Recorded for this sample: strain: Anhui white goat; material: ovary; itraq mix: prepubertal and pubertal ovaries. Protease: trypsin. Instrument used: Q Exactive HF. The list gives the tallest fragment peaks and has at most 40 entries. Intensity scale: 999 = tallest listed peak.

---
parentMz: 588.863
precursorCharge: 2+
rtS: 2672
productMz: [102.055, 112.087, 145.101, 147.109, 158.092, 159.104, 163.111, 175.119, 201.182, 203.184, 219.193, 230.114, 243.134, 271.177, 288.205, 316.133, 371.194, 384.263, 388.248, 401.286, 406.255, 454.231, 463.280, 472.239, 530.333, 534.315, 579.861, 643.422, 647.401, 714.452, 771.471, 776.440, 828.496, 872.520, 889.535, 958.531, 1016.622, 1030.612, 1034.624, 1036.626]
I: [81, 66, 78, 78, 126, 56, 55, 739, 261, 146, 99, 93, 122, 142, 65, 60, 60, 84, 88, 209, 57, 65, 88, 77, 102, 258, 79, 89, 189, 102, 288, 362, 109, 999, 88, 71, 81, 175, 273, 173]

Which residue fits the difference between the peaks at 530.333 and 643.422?
With a residue mass of 113.084, leucine or isoleucine (L/I) matches the gap of 113.089.

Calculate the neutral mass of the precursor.
Multiplying (m/z − 1.00728) by 2 gives a neutral mass of 1175.711 Da.

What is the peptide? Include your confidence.
- [iTRAQ8plex]-TGALELLR, 99%

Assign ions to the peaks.
ion	m/z
imm E	102.06
imm R-NH3	112.09
y(1)-NH3	158.09
y(1)	175.12
internal LE	243.13
y(2)-NH3	271.18
y(2)	288.21
internal GALE	371.19
y(3)-NH3	384.26
y(3)	401.29
b(1)	406.26
b(2)	463.28
y(4)	530.33
b(3)	534.32
precursor-H2O²⁺	579.86
y(5)	643.42
b(4)	647.40
y(6)	714.45
y(7)	771.47
b(5)	776.44
b(6)	889.54

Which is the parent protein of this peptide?
Gelsolin (GSN, Q3SX14, Bos taurus), residues 565 to 572; it is shared, with other genes numbering 5.

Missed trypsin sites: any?
None were missed.